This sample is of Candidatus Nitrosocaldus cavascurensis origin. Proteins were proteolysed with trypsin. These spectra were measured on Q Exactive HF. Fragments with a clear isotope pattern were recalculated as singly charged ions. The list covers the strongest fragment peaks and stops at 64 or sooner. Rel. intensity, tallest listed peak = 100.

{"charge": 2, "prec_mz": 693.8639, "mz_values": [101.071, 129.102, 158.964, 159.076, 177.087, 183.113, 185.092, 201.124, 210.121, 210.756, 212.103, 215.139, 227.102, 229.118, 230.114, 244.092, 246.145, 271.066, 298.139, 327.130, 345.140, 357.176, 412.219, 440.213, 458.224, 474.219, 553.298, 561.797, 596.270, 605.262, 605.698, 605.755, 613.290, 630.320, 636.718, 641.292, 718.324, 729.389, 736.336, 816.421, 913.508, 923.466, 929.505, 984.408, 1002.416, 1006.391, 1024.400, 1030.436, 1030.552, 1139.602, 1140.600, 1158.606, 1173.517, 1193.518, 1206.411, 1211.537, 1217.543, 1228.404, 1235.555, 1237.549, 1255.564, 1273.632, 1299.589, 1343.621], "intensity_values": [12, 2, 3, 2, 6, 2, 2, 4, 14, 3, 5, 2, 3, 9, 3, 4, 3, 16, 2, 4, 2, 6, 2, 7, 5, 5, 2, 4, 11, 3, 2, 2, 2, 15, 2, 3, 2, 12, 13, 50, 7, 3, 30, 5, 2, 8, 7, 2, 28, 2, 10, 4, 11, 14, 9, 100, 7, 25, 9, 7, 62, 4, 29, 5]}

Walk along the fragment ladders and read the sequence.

The precursor sits at m/z 693.8639 with charge 2+, so the neutral mass is 1385.713 Da.

y series, C-terminal residue first, counted from water plus a proton (19.018):
y2 177.087: +158.069 = tentatively A + S, or G + T, order unknown
y ion 474.219: +297.132 = a stretch of undetermined residues
y ion 630.320: +156.101 = R
y ion 729.389: +99.069 = V
y ion 816.421: +87.032 = S
y ion 929.505: +113.084 = L/I
y ion 1030.552: +101.047 = T
y ion 1158.606: +128.054 = Q
y ion 1273.632: +115.026 = D
Between the last y ion and the whole peptide (MH+): 113.09 = L/I

The b ladder begins at 1.007 (a proton) and is read from the N-terminus:
b2 229.118: +228.111 = tentatively D + L/I, or E + V, or M + P, order unknown
b3 357.176: +128.058 = Q
b4 458.224: +101.048 = T
b ion 913.508: +455.284 = a stretch of undetermined residues
b ion 1139.602: +226.094 = tentatively E + P, order unknown
From: last b ion; to: whole peptide (MH+ - H2O); difference: 229.11 = tentatively Q + T, order unknown

Across the two ladders, b 1139.602 to the complement of y 177.087: 71.04 = A

Partial sequence: LDQTLSVR[226.094 Da]A[158.069 Da]. Any L could be I.

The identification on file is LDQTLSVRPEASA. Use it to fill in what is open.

226.094 Da is PE, whose residues add up to 226.095.
158.069 Da is SA, whose residues add up to 158.069.
Calculated mass 1385.715 Da; observed 1385.713 Da.

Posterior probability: 99%
Marked peaks:
* 816.421 = y8
* 929.505 = y9
* 1030.552 = y10
* 630.320 = y6
* 101.071 = immonium Q
* 729.389 = y7
* 1140.600 = y11-H2O
* 229.118 = b2
* 440.213 = b4-H2O
* 913.508 = b8
* 357.176 = b3
* 177.087 = y2
* 474.219 = y5
* 458.224 = b4
* 1158.606 = y11
* 327.130 = DQT-H2O internal
* 201.124 = a2
* 1273.632 = y12
* 561.797 = b10-NH3^2+
* 230.114 = y3-H2O
* 345.140 = DQT internal
* 553.298 = b5-H2O
* 298.139 = PEA internal
* 159.076 = y2-H2O
* 1139.602 = b10
* 613.290 = y6-NH3